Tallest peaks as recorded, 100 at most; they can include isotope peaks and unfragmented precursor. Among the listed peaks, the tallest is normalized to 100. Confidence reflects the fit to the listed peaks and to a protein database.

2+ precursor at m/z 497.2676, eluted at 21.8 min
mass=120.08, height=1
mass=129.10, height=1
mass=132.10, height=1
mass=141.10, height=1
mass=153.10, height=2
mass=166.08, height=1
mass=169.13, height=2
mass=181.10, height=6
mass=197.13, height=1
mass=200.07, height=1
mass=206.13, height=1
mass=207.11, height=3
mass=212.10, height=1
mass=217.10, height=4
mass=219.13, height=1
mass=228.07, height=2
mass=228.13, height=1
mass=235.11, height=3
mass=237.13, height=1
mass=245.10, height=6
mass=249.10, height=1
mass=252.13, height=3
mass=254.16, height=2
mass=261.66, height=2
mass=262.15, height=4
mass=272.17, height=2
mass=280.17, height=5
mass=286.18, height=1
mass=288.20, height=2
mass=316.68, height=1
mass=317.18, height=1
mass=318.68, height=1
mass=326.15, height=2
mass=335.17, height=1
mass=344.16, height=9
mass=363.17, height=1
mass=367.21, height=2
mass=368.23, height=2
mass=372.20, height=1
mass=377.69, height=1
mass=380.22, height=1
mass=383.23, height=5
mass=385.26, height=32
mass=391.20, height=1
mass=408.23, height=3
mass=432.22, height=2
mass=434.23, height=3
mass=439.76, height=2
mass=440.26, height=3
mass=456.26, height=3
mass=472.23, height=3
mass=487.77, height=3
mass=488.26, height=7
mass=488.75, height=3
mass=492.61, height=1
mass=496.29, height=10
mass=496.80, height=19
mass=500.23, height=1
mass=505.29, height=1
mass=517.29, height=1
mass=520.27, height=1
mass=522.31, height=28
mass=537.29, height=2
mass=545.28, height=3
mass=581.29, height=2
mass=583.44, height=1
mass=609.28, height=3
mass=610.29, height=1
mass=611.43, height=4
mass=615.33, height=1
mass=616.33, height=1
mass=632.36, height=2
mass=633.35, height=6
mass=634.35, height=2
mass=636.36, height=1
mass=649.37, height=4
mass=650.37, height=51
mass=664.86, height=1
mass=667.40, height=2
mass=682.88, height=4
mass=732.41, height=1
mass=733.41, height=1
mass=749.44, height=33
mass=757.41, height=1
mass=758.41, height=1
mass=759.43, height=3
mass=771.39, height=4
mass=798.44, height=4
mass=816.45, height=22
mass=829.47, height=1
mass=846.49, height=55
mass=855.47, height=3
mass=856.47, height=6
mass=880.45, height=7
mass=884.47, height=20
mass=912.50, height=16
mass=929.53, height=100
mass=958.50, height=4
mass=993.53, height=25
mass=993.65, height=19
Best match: M[+15.9949]PVQHPRL
Estimated probability: 99%
Other contenders: -
Mods: oxidation on M1
Elemental formula: C43H72N14O11S
Calculated monoisotopic mass: 992.5226 Da
Error: -1.9 ppm
Backbone bonds with an ion: 7 of 7
Protein: Transcription factor Jun (JUN, P05412)
Species: Homo sapiens
Precursor neutral mass: 992.521 Da
Order not fixed by the main ion series: none
Labelled peaks:
y1	132.10
y2	288.20
y3	385.26
y4	522.31
y4(2+)	261.66
y5	650.37
y6	749.44
y7	846.49
b2	245.10
b3	344.16
b5	609.28
y3-17	368.23
y4-17	505.29
y5-17	633.35
y5-17(2+)	317.18
y7-17	829.47
b2-64	181.10
b3-64	280.17
b3-18	326.15
b4-64	408.23
b5-64	545.28
b7-64	798.44
a2	217.10
a5	581.29
prec-18(2+)	488.26
prec-17(2+)	488.75
prec	993.53
PV-28 internal	169.13
PV internal	197.13
VQ internal	228.13
PR internal	254.16

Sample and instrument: Source species: Homo sapiens. Experimental condition: strain: C1R.B*07:02; material: B-lymphoblastoid cells; genotype: transfected with HLA-B*07:02; treatment: uninfected; extract: HLA class I peptides immunopurified with W6/32 antibody; fraction: pool 2. Protease treatment was omitted before the peptides were measured. MS instrument: Q Exactive.